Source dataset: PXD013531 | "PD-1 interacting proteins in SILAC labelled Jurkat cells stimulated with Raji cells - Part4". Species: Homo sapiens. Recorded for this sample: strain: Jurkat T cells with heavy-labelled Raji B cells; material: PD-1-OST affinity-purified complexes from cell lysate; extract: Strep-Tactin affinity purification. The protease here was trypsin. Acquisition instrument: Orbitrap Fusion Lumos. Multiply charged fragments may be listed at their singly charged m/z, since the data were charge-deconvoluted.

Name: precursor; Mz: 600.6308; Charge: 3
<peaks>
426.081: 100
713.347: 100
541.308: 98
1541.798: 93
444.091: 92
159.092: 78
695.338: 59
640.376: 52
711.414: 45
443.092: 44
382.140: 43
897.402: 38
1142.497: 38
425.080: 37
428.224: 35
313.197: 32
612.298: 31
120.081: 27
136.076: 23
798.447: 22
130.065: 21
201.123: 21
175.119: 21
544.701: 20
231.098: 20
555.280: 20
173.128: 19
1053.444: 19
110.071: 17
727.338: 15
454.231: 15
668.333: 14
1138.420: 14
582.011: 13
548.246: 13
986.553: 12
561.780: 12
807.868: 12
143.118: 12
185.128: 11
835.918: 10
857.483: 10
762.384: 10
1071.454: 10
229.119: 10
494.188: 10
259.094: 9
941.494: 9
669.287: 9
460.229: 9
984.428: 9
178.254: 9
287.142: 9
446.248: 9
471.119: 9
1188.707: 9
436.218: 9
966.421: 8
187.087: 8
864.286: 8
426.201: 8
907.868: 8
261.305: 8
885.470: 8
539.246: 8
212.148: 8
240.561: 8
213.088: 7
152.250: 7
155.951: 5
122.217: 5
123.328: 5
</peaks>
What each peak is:
212.148 y2 +GK(+8)
313.197 y3 +T
428.224 y4 +D
541.308 y5 +L
640.376 y6 +V
711.414 y7 +A
798.447 y8 +S
885.470 y9 +S
1541.798 y14
835.918 y15^2 +E
259.094 b2 +EE
669.287 b5-H2O
897.402 b7-H2O
984.428 b8-H2O
1071.454 b9-H2O
1142.497 b10-H2O
231.098 a2
120.081 F immonium
Proposed peptide: EEFDR(+10)LDSSAVLDTGK(+8) (prob. 99%)
Modifications: a heavy SILAC label on R5 and a heavy SILAC label on K16
Molecular formula: C63[13C]12H120N14[15N]6O30
Calculated monoisotopic mass: 1798.8704 Da
Precursor error: +0.1 ppm
From protein: Leucine-rich PPR motif-containing protein, mitochondrial (LRPPRC, P42704)
Species: Homo sapiens
Measured neutral mass: 1798.871 Da
Residues the ladder does not order: F3-D7, G15-K16